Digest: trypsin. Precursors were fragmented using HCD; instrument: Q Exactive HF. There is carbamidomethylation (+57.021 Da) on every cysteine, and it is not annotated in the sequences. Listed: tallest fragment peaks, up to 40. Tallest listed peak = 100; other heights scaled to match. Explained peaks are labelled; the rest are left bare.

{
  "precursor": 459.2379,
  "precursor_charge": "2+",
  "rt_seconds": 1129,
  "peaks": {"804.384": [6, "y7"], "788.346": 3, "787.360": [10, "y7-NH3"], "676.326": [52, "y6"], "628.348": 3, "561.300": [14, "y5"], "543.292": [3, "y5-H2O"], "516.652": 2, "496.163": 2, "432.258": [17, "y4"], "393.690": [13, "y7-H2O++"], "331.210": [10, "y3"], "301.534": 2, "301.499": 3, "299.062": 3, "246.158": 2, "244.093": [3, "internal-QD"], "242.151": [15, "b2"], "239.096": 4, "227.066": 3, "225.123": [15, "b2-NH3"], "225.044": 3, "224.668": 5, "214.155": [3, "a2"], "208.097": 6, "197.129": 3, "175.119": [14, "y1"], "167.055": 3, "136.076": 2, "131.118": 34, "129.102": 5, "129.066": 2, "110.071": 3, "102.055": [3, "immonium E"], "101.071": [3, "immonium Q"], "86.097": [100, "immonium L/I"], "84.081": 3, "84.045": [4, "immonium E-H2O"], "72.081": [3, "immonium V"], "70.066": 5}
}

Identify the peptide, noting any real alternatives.
LQDETGVR, 99%

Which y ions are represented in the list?
y1, y3, y4, y5, y6 and y7.

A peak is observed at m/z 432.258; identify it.
The ion observed at m/z 432.258 is y4. It represents the last 4 residues (TGVR), charge 1+.

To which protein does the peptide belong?
Trk system potassium uptake protein TrkA (OGH68_28050, A0ABY6ID54), residues 165 to 172.

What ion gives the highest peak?
m/z 86.097 = immonium L/I; the immonium ion of leucine or isoleucine.